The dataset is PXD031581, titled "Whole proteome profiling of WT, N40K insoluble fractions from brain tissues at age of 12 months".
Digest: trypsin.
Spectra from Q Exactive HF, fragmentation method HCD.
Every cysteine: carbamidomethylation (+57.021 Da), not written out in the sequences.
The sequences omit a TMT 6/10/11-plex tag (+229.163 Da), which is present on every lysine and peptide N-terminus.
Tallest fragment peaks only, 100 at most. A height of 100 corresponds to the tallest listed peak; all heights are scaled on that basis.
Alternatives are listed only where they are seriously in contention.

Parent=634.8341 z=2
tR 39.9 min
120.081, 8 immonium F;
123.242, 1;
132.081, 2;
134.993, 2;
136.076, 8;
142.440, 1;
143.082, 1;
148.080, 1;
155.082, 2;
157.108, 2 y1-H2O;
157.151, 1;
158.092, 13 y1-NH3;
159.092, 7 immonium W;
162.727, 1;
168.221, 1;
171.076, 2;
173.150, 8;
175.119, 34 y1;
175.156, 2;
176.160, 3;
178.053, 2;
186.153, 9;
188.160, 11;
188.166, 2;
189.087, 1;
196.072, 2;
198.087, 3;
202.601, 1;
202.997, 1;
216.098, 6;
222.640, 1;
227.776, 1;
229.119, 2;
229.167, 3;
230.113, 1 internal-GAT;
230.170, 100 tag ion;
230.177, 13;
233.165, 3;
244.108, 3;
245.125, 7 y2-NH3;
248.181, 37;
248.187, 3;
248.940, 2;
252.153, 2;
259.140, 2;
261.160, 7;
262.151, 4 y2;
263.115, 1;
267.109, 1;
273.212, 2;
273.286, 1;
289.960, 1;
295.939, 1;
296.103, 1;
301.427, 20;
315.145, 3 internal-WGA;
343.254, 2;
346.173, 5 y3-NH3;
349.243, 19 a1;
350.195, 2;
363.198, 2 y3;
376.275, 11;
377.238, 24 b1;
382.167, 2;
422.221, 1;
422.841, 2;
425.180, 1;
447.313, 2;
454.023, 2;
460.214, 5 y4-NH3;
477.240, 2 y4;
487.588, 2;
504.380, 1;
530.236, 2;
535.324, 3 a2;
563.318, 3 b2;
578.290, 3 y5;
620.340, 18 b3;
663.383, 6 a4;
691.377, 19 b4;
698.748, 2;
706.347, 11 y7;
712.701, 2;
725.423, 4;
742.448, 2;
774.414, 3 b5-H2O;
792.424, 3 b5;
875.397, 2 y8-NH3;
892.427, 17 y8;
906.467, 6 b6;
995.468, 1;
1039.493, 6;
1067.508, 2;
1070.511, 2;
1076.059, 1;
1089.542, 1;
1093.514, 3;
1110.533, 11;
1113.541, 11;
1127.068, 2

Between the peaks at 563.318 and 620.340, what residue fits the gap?
Gap 57.022: glycine (G), residue mass 57.021.

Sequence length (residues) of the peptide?
Peptide length = 9 residues.

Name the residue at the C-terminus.
R, that is, arginine.

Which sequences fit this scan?
FWGATNTSR
Confidence: high, 99%

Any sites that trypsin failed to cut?
The peptide contains none.